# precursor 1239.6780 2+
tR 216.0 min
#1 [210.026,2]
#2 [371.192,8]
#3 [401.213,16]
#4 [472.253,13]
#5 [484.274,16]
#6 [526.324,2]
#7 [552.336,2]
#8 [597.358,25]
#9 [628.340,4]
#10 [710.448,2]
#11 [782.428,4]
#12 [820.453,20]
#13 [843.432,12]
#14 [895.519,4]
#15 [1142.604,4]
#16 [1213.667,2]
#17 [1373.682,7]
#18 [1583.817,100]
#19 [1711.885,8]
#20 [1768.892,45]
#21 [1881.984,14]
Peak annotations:
  401.213 y3 +PER
  472.253 y4 +A
  628.340 y6 +GV
  843.432 y8 +SQ
  1142.604 y11 +SLV
  1213.667 y12 +A
  1373.682 y13 +C(cam)
  1583.817 y15 +PL
  1711.885 y16 +Q
  1768.892 y17 +G
  1881.984 y18 +L
  371.192 b4
  484.274 b5 +L
  597.358 b6 +L
  710.448 b7 +L
  895.519 b9 +GQ
Best match: LAADLLLGQPLC(cam)ASLVSQGVAPER 0.99
Backbone bonds with an ion: 13 of 23
Measured neutral mass: 2477.341 Da

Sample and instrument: The sample is from Pseudomonas putida KT2440. The sample: strain: PaW85 (KT2440 isogenic); material: whole cells; genotype: wild type; medium: M9 glucose + casamino acids; time: mid-log phase. The protein sample was treated with trypsin for digestion. Instrument: LTQ Orbitrap XL.